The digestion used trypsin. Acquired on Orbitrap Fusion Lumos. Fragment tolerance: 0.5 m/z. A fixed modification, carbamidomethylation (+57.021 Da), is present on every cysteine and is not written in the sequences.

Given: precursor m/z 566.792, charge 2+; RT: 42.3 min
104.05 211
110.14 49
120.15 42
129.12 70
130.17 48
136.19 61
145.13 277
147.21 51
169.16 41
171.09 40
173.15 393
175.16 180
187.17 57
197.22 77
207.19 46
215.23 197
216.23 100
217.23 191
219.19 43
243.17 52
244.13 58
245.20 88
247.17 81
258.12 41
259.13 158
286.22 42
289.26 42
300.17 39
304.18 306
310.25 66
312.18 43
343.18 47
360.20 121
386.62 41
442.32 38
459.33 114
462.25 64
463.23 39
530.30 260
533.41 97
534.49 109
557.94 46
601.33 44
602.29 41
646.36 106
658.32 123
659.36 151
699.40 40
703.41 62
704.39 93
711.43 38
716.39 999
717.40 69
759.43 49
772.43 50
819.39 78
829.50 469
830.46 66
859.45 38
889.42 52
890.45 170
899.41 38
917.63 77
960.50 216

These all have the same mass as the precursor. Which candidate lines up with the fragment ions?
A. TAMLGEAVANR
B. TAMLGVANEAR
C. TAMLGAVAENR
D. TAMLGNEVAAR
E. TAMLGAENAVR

(A)

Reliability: 99%
Assignments:
104.05,imm(M)
145.13,a2
173.15,b2
175.16,y1
286.22,b3-H2O
289.26,y2
304.18,b3
343.18,y3-NH3
360.20,y3
442.32,y4-NH3
459.33,y4
530.30,y5
557.94,precursor-H2O++
646.36,a7
659.36,y6
699.40,y7-NH3
716.39,y7
717.40,y7 13C
829.50,y8
830.46,y8 13C
960.50,y9